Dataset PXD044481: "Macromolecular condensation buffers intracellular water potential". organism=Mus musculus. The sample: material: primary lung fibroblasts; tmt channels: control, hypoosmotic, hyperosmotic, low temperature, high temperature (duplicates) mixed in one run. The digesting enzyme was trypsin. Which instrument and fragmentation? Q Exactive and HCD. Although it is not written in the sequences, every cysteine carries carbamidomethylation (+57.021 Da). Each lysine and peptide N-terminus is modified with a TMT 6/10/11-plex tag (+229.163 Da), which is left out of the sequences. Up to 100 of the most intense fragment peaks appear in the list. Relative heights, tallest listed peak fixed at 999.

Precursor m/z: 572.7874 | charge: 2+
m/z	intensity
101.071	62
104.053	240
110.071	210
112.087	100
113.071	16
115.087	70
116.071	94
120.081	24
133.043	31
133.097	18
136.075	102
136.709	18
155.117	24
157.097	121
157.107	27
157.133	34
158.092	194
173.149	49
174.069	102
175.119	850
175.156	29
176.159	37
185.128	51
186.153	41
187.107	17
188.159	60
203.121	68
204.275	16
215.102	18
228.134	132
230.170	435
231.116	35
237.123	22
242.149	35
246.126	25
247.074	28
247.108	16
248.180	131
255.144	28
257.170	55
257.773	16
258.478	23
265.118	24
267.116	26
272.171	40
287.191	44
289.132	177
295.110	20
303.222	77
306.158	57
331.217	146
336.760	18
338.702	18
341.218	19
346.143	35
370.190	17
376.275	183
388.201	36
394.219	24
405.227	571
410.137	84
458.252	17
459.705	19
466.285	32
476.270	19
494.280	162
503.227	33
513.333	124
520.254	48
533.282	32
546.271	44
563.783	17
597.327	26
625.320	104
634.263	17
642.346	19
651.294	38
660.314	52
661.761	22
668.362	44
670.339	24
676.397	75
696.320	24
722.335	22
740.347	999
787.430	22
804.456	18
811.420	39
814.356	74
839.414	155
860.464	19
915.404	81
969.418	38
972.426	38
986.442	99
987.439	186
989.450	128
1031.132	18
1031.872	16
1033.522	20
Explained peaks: imm M (104.053); imm R-NH3 (112.087); imm Y (136.075); y1-H2O (157.107); y1-NH3 (158.092); y1 (175.119); DV-CO internal (187.107); VM-CO internal (203.121); DV internal (215.102); whole tag (230.170); VM internal (231.116); MD internal (247.074); YM-CO internal (267.116); y2-NH3 (289.132); YM internal (295.110); a1 (303.222); y2 (306.158); b1 (331.217); MDV internal (346.143); y3-NH3 (388.201); y3 (405.227); YMD internal (410.137); a2 (466.285); b2-H2O (476.270); b2 (494.280); y4-NH3 (503.227); y4 (520.254); prec-H2O²⁺ (563.783); a3 (597.327); b3 (625.320); y5-NH3 (634.263); y5 (651.294); b4-H2O (722.335); b4 (740.347); a5 (811.420); y6 (814.356); b5 (839.414)
Sequence: TYMDVMR 99%
Mods: only the fixed ones
Elemental formula: C46[13C]4H82N11[15N]O14S2
Intensity explained: 62%
Backbone bonds with an ion: 6 of 6
From protein: Splicing factor 3B subunit 1 (Sf3b1, Q99NB9)
Residues: 151-157
Protein's organism: Mus musculus
Residues the ladder does not order: none